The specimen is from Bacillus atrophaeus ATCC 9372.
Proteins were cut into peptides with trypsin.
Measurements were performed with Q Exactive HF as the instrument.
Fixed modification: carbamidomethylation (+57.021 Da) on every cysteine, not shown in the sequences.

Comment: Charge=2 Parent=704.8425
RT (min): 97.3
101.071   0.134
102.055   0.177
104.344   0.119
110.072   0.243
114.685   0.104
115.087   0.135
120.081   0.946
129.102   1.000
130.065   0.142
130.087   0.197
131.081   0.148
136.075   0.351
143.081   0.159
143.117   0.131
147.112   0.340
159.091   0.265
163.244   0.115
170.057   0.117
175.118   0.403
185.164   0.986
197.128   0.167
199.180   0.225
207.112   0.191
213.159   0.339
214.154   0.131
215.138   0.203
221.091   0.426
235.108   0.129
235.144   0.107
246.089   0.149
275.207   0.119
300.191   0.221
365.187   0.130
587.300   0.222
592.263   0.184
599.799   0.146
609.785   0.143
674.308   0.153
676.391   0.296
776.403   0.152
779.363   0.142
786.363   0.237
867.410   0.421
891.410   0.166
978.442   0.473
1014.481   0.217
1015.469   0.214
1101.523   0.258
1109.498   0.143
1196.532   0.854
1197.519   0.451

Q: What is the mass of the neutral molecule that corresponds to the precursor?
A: Evaluating 2 × (m/z − 1.00728) gives 1407.670 Da.

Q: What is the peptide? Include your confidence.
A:
  IVSMSDAINEAMK (prob. 99%)

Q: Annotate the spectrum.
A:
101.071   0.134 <unassigned>
102.055   0.177 <Imm-E>
104.344   0.119 <unassigned>
110.072   0.243 <unassigned>
114.685   0.104 <unassigned>
115.087   0.135 <unassigned>
120.081   0.946 <unassigned>
129.102   1.000 <y1-H2O>
130.065   0.142 <unassigned>
130.087   0.197 <y1-NH3>
131.081   0.148 <unassigned>
136.075   0.351 <unassigned>
143.081   0.159 <unassigned>
143.117   0.131 <unassigned>
147.112   0.340 <y1>
159.091   0.265 <unassigned>
163.244   0.115 <unassigned>
170.057   0.117 <unassigned>
175.118   0.403 <unassigned>
185.164   0.986 <a2>
197.128   0.167 <unassigned>
199.180   0.225 <unassigned>
207.112   0.191 <unassigned>
213.159   0.339 <b2>
214.154   0.131 <unassigned>
215.138   0.203 <unassigned>
221.091   0.426 <unassigned>
235.108   0.129 <unassigned>
235.144   0.107 <unassigned>
246.089   0.149 <unassigned>
275.207   0.119 <unassigned>
300.191   0.221 <b3>
365.187   0.130 <unassigned>
587.300   0.222 <unassigned>
592.263   0.184 <unassigned>
599.799   0.146 <unassigned>
609.785   0.143 <unassigned>
674.308   0.153 <unassigned>
676.391   0.296 <unassigned>
776.403   0.152 <y7>
779.363   0.142 <unassigned>
786.363   0.237 <unassigned>
867.410   0.421 <unassigned>
891.410   0.166 <y8>
978.442   0.473 <y9>
1014.481   0.217 <unassigned>
1015.469   0.214 <unassigned>
1101.523   0.258 <unassigned>
1109.498   0.143 <y10>
1196.532   0.854 <y11>
1197.519   0.451 <unassigned>

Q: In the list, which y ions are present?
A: y1, y7, y8, y9, y10 and y11.

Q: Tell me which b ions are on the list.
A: b2 and b3.

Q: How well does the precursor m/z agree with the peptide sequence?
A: A theoretical m/z of 704.8442 puts the error at -2.4 ppm.

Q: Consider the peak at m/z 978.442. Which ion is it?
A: m/z 978.442 is y9: the last 9 residues (SDAINEAMK), charge 1+.